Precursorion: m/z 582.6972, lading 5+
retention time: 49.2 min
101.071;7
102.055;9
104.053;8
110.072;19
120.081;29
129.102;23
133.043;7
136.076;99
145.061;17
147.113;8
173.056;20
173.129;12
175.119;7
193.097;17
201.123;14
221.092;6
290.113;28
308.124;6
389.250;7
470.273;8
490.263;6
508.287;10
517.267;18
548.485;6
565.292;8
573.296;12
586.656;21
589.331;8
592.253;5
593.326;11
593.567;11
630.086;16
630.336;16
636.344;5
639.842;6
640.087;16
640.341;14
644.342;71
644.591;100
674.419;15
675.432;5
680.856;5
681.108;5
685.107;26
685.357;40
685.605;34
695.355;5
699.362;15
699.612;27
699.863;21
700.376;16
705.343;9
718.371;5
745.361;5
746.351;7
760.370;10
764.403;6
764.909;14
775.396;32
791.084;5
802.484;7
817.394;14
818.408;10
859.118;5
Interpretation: N[Deamidated]GYGFINRNDTKEDVFVHQTAIKKN
Confidence: good, 85%
Alternatives: nothing close
Formula: C128H197N37O41; Precursor mass error: +1.0 ppm; Neutral mass: 2908.450 Da; Order not fixed by the main ion series: N1-G2, Y3-D10, T11-K12, E13-V17, T20-I22, K23-N25
Peaks accounted for: immonium Q at 101.071; immonium E at 102.055; immonium H at 110.072; immonium F at 120.081; immonium Y at 136.076; a2 at 145.061; b2 at 173.056; a3 at 308.124; y3 at 389.250; y8^2 at 470.273; y15^3 at 586.656; y6 at 674.419; y13^2 at 764.909; y7 at 802.484

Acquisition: Sample source (organism): Homo sapiens. Conditions of this sample: extract: K-GG peptide immunoprecipitation; dose: 15 mg protein input. Method used for fragmentation: HCD.